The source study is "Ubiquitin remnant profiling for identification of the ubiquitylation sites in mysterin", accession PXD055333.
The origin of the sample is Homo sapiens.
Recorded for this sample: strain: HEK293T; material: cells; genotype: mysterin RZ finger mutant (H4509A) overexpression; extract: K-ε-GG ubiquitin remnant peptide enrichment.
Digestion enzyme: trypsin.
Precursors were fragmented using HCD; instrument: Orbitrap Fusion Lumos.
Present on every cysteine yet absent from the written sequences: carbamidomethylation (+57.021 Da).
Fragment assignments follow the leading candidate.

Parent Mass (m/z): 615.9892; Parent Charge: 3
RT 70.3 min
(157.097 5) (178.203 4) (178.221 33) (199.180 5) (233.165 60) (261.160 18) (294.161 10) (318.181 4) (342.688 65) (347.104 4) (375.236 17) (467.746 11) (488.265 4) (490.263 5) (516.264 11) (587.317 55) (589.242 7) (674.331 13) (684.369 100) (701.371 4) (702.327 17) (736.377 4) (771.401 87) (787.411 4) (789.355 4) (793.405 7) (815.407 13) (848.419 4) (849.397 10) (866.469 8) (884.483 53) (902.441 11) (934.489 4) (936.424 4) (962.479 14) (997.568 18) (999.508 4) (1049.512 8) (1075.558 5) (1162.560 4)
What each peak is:
y3 +ISR 375.24
y4 +D 490.26
y5 +P 587.32
y5++ 294.16
y6 +P 684.37
y6++ 342.69
y7 +S 771.40
y8 +L 884.48
y9 +I 997.57
y13++ 793.41
b2 +FI 261.16
b3 +G 318.18
b6 +ECK[+114.0429] 849.40
b7 +I 962.48
b8 +L 1075.56
y8-H2O 866.47
b5-H2O 589.24
a2 233.17
a7 934.49
internal-GEC 347.10
internal-CK[+114.0429]I 516.26
Potential peptides:
1. FIGECK[+114.0429]ILSPPDISR (99%)
Modifications: a diglycine remnant of ubiquitin on K6 | Formula: C81H132N22O25S | Mass error: +0.2 ppm | Share of listed intensity explained: 78% | Backbone bonds with an ion: 9 of 14 | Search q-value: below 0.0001 | Source protein: E3 ubiquitin-protein ligase RNF213 (RNF213, Q63HN8) | Species: Homo sapiens | Neutral mass: 1844.946 Da | Order not fixed by the main ion series: F1-I2, E4-K6, I13-R15